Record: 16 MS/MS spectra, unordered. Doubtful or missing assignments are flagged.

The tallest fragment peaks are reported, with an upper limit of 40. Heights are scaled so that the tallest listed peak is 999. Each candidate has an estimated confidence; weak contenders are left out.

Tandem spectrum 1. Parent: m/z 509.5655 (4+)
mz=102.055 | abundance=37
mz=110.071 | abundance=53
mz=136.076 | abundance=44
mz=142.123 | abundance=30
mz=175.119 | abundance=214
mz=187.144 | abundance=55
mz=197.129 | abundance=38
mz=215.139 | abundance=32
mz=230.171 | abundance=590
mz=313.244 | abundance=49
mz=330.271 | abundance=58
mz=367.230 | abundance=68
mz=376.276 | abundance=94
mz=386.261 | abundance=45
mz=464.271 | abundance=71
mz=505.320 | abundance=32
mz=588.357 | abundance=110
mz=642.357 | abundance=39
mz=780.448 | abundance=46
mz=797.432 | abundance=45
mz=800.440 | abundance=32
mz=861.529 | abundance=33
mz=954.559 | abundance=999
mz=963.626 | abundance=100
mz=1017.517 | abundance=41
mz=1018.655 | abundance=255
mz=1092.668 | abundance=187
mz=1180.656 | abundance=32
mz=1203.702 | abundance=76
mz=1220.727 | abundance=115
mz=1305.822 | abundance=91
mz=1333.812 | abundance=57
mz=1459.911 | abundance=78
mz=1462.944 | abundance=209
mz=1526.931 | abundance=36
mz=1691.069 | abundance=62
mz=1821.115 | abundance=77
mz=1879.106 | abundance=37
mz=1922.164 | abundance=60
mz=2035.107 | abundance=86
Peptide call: no confident match

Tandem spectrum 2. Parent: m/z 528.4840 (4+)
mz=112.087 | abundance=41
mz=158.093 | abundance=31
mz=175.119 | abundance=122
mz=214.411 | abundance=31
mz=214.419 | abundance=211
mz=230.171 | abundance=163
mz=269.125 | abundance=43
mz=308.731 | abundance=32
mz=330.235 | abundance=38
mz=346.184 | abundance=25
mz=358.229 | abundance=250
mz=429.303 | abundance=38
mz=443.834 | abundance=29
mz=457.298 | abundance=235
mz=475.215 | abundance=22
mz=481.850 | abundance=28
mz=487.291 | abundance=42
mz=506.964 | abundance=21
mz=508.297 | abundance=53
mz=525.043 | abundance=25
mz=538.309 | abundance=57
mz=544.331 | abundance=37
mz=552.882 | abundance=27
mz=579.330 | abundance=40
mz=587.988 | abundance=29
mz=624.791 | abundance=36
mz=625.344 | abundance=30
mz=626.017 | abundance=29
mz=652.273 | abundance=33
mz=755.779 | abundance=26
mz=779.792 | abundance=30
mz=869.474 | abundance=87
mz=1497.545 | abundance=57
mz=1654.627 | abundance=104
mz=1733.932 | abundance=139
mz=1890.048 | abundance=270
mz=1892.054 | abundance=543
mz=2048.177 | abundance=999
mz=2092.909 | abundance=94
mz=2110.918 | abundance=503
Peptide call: no peptide assigned

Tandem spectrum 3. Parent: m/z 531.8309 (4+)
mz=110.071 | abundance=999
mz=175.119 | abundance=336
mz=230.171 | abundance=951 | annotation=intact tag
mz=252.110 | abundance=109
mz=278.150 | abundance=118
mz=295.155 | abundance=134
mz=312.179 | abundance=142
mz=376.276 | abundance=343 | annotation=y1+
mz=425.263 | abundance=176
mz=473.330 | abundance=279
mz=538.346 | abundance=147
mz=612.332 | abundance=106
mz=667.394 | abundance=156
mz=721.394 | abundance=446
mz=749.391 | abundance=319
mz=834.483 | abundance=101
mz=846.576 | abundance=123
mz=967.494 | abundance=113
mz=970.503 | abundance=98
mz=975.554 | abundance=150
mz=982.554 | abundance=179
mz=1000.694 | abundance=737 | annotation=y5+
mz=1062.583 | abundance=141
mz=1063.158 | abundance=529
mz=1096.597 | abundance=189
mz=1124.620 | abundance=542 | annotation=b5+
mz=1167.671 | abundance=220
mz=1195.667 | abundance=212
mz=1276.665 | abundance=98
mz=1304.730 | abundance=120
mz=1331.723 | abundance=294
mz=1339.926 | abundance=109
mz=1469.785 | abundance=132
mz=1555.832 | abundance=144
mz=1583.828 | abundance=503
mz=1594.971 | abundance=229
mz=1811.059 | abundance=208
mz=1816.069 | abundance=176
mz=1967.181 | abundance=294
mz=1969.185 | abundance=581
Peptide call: (+229.16)-MYQK(+229.16)DPVK(+229.16)AK(+229.16)
Est. probability: 35%

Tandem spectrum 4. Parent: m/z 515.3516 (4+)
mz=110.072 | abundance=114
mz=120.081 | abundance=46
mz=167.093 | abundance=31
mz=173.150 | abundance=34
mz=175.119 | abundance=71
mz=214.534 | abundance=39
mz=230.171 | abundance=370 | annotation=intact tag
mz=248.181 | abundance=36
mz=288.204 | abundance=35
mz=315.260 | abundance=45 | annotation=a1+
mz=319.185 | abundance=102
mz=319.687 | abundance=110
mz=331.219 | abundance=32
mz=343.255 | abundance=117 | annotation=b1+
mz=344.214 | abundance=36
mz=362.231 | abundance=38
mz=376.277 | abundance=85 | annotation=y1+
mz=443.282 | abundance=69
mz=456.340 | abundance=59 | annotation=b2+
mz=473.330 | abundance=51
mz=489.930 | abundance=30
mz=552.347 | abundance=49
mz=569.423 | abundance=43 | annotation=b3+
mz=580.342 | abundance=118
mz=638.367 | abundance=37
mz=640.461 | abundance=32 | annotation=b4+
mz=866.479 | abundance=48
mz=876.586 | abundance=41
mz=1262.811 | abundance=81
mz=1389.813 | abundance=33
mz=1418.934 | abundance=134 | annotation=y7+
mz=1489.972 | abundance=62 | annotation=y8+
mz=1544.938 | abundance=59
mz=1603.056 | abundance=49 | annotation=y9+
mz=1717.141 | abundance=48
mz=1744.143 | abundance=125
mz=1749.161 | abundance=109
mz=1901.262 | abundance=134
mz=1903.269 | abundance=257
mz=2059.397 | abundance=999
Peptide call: (+229.16)-LLLAPSSK(+229.16)K(+229.16)GK(+229.16)
Est. probability: 85%
Error: +1.2 ppm
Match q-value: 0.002
Species: Homo sapiens

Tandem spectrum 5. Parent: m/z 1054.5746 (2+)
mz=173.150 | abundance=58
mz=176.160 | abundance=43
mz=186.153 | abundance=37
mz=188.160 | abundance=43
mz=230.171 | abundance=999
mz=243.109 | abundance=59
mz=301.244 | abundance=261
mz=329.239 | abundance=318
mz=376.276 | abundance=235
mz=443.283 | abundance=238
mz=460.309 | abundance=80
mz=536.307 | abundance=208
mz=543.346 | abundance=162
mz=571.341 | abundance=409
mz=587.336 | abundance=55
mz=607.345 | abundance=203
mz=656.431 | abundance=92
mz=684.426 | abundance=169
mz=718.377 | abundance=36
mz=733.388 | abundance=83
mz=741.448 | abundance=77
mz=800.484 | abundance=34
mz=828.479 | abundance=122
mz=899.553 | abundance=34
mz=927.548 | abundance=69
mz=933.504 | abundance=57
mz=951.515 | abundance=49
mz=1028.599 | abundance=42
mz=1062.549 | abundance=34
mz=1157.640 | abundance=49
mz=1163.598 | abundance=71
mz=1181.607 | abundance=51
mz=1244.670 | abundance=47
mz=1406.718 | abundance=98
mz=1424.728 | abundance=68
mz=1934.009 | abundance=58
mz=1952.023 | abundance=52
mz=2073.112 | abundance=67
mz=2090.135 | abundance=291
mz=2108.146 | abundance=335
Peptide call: unassigned

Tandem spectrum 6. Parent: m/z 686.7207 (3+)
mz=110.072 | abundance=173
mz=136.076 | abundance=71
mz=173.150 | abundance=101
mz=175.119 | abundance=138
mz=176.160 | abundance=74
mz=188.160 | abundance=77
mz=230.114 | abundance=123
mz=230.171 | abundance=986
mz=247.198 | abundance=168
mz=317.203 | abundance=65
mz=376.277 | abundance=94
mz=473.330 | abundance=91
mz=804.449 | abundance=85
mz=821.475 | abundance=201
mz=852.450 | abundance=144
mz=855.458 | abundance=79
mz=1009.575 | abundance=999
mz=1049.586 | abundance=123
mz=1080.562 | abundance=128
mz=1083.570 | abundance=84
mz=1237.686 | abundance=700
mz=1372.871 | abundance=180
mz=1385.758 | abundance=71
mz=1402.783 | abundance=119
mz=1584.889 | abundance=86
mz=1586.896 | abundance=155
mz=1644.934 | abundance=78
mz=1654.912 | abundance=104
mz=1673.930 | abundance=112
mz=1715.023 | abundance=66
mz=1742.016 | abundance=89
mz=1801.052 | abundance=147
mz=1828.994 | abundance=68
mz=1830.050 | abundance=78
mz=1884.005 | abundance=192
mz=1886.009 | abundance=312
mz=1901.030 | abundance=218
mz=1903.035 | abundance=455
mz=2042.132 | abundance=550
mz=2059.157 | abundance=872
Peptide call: no peptide assigned

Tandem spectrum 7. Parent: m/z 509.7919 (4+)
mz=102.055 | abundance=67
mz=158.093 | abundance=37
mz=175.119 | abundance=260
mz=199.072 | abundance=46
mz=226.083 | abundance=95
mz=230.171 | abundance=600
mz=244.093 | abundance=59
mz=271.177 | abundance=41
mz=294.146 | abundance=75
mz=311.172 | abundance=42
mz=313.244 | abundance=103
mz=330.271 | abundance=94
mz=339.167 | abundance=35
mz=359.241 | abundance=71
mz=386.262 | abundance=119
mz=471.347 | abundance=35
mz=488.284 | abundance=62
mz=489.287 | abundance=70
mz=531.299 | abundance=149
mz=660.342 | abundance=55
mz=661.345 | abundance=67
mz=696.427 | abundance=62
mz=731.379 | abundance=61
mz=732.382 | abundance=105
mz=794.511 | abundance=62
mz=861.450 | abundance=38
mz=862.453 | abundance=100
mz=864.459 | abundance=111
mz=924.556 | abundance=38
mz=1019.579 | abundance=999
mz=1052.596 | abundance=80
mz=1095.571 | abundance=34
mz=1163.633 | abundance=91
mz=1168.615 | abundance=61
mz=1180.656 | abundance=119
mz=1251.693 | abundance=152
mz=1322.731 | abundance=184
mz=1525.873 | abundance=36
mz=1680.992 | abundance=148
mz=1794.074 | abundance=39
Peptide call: none found

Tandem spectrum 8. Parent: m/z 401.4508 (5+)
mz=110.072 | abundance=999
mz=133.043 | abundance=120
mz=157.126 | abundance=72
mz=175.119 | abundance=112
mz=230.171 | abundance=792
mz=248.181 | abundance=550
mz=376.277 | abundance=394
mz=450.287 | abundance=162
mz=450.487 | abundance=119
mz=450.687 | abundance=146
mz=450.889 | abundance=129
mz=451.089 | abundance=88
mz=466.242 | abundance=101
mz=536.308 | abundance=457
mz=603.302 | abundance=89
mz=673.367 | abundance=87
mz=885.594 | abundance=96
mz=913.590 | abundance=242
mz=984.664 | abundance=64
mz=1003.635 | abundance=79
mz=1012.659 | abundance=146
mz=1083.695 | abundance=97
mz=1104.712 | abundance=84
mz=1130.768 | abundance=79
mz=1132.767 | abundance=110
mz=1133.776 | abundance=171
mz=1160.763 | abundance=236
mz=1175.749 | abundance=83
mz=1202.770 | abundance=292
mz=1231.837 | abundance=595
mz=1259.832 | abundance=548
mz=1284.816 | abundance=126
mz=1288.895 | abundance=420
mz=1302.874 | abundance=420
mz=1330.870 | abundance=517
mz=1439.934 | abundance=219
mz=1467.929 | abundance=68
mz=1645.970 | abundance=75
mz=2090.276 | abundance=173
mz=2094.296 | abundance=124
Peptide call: none found

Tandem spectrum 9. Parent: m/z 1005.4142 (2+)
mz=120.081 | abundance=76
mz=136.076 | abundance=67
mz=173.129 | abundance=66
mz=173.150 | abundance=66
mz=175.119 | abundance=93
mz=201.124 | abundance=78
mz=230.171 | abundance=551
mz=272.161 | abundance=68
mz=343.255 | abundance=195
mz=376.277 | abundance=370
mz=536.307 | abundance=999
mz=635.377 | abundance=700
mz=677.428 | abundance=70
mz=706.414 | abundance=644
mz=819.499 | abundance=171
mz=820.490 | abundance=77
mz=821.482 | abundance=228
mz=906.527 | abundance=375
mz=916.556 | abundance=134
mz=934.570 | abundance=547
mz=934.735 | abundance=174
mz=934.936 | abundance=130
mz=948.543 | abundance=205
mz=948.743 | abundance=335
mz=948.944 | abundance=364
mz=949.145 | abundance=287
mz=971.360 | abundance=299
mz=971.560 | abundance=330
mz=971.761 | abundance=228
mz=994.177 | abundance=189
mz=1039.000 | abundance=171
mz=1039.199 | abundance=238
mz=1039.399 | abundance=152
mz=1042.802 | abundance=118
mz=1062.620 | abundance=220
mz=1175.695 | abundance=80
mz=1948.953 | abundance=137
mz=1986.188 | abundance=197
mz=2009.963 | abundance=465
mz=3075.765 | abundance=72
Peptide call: no reliable match

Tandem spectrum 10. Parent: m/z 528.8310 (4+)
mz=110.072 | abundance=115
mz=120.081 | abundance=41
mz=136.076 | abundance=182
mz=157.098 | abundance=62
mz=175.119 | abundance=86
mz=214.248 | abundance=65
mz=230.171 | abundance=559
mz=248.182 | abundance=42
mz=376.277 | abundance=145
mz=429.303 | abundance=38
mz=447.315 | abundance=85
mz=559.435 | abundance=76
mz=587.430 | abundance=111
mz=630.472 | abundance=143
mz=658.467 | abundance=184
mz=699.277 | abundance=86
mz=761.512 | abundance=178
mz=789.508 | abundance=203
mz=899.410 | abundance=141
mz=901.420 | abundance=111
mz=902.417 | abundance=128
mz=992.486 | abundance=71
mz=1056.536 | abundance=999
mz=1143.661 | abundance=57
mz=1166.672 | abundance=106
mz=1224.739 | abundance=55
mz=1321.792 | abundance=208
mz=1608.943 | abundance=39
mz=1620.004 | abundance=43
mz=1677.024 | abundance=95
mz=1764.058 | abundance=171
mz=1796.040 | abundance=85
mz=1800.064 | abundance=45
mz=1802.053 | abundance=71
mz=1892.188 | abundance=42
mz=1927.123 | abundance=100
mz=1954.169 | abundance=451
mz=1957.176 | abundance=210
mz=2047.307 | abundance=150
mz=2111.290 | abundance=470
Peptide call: none found

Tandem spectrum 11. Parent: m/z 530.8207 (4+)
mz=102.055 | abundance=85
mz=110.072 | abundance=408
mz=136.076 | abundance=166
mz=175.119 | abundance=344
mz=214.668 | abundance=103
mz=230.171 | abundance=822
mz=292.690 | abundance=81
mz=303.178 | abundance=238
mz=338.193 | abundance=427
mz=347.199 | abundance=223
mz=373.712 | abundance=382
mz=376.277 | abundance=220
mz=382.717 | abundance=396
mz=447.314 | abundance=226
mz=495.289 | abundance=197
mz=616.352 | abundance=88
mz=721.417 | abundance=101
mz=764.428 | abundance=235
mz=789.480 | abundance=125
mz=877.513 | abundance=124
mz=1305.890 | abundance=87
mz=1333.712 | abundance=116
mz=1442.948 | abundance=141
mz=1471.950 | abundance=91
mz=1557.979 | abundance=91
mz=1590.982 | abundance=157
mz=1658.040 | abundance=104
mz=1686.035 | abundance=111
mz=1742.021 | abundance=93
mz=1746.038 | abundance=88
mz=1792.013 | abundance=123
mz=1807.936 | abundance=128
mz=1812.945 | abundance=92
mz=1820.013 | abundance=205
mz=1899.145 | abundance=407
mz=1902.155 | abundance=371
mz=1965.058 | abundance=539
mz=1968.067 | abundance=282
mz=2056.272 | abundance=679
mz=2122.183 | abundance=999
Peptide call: no reliable match

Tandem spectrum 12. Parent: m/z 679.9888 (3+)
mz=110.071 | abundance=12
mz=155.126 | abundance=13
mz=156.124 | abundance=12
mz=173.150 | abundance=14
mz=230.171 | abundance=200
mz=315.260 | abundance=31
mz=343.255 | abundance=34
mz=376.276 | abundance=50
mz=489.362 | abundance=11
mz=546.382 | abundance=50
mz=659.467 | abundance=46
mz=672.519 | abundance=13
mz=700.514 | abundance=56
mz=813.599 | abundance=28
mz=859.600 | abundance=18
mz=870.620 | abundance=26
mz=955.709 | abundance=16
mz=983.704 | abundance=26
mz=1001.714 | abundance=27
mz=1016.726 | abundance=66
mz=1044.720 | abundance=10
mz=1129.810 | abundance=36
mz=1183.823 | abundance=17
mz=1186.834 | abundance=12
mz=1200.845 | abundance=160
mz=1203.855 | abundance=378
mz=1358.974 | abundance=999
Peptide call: unidentified

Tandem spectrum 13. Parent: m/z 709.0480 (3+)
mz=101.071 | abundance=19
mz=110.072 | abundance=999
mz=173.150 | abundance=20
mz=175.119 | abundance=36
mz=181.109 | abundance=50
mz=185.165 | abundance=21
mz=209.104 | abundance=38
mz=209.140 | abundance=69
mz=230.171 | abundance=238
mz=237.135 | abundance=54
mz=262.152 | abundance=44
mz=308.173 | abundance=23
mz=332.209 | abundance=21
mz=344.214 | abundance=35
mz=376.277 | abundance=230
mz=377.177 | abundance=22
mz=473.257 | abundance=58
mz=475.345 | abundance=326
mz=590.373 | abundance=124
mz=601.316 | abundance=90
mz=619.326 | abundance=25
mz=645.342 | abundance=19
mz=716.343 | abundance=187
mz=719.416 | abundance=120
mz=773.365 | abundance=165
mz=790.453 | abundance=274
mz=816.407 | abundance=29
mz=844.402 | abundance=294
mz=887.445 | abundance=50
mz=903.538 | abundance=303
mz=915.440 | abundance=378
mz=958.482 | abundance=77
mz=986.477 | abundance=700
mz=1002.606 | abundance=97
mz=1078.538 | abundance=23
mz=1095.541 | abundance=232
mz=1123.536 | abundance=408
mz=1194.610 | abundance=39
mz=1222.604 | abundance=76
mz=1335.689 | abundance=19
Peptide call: no reliable match

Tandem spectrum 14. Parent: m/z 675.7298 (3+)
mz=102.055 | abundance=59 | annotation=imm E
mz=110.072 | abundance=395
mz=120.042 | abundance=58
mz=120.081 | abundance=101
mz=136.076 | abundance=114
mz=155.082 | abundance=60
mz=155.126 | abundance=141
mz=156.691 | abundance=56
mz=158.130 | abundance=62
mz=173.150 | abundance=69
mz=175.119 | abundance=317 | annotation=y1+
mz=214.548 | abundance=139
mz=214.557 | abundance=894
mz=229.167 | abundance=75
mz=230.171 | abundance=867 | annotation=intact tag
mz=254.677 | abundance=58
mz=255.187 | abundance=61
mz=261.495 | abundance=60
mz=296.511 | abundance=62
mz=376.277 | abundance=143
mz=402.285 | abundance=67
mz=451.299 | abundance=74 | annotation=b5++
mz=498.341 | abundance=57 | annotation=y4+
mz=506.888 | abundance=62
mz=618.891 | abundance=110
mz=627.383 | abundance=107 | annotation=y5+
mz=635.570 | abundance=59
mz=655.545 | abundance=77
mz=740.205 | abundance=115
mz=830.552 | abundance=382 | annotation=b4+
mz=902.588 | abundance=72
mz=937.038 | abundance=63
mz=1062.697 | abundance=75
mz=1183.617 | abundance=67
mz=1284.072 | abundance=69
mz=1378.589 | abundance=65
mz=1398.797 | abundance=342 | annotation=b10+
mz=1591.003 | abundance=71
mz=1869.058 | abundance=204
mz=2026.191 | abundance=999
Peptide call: (+229.16)-TK(+229.16)AAAPGVEDEPLLR
Est. probability: 85%
Error: +0.2 ppm
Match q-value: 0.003
Species: Homo sapiens

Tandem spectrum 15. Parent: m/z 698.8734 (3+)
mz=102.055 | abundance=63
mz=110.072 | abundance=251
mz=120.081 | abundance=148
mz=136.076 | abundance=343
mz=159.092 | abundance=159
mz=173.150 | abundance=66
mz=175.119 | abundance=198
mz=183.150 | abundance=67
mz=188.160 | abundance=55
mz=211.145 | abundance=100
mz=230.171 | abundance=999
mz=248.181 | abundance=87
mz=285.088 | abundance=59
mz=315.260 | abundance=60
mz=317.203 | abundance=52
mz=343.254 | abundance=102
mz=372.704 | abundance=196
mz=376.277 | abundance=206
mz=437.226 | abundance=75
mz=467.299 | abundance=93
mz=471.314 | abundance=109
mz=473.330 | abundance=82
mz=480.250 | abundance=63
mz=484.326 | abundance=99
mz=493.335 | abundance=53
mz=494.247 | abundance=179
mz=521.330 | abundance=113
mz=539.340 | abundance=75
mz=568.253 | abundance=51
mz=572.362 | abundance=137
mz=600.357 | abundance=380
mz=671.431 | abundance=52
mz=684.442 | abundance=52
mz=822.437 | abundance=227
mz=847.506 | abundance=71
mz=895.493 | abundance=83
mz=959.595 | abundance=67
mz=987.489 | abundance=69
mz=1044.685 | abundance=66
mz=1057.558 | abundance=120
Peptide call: no peptide assigned

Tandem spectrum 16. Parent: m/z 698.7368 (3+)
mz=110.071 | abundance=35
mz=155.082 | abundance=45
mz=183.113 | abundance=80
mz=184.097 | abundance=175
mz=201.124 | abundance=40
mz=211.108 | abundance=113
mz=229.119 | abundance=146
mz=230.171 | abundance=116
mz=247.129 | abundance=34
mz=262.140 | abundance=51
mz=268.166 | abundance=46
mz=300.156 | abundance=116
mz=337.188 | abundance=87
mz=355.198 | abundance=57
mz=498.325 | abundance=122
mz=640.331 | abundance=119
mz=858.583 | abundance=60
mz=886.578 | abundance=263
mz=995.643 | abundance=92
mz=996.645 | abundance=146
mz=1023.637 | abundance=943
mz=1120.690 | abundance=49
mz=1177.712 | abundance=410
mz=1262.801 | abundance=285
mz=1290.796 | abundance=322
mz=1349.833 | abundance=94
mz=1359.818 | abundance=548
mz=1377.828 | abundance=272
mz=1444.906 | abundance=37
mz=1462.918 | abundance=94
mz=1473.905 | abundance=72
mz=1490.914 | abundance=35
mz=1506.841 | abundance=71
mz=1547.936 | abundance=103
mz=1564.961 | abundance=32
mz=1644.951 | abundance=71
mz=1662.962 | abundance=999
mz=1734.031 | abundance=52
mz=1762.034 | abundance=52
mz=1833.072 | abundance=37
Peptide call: no peptide assigned

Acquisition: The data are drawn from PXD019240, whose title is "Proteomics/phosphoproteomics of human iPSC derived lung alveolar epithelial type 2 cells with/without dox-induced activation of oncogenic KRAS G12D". Sample source (organism): Homo sapiens. Digestion of the proteins employed trypsin. These spectra were measured on Q Exactive HF-X. The software merged each recognised isotope cluster into one peak at charge 1.